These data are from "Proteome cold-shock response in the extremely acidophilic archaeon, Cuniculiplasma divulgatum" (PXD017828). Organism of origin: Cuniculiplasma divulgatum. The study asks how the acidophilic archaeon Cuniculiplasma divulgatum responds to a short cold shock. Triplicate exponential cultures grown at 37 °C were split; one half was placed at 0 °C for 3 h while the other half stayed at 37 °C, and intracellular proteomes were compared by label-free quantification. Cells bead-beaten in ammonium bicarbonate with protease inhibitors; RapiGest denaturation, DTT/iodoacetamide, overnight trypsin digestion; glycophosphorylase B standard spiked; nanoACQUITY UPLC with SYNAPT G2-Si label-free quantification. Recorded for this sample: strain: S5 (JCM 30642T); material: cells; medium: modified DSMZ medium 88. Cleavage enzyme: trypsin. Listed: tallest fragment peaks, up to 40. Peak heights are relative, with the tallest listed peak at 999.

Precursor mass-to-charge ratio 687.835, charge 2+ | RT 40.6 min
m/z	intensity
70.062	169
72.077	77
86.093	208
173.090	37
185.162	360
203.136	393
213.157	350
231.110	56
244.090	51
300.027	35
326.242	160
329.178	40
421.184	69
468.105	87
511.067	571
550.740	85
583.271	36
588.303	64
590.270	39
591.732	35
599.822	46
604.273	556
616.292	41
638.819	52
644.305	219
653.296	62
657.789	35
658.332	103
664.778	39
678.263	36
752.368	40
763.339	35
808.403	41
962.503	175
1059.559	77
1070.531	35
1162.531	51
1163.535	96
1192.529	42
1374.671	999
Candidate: AEDPPLQQTGYR (strong)
Calculated mass: 1373.6575 Da
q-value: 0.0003
Source protein: Nickel import system ATP-binding protein NikD (CSP5_0340, A0A1N5SSI7)
Position in protein: 793-804
Protein's organism: Cuniculiplasma divulgatum
Precursor neutral mass: 1373.655 Da
Residues the ladder does not order: A1-D3, P5-L6, Q7-R12
Labelled peaks:
a2 173.09
y6 752.37
y8 962.50
y9 1059.56
precursor 1374.67